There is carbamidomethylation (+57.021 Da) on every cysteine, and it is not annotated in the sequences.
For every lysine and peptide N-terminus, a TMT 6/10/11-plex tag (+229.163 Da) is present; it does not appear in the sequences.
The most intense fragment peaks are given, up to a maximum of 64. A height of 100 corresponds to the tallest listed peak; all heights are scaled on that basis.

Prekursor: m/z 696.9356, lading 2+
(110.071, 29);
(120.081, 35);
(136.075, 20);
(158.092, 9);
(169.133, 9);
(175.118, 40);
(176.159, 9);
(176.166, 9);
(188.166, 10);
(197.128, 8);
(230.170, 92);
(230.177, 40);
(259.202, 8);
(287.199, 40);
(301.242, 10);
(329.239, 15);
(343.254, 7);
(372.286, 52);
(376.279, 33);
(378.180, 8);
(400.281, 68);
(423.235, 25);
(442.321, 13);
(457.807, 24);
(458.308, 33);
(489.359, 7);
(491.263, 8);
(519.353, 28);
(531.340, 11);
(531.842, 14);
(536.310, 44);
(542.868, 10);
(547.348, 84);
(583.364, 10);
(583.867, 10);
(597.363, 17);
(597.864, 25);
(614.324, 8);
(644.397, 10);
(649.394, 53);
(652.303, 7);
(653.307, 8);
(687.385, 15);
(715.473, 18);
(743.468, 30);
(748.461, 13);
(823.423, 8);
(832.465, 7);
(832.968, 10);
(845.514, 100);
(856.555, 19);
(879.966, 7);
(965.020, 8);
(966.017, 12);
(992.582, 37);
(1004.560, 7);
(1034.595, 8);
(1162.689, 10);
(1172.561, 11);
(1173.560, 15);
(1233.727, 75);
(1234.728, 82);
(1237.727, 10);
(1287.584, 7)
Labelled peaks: 376.279 [y1], 489.359 [y2], 343.254 [b1], 400.281 [b2], 547.348 [b3], 644.397 [b4], 372.286 [a2], 519.353 [a3], 120.081 [Imm-F], 230.170 [cleaved tag]
Possible identities:
#1 IGFPLM(ox)IK (75%)
#2 GIFPVLCK at M+1 (15%)
More than one sequence is compatible with the scan.
Precursor neutral mass: 1391.857 Da

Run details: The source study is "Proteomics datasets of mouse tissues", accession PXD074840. The sample was sourced from Mus musculus. Recorded for this sample: strain: C57BL/6N; sex: male and female mixed in TMT set. Cleaved with trypsin. Fragment spectra were generated by HCD and measured on Orbitrap Exploris 240.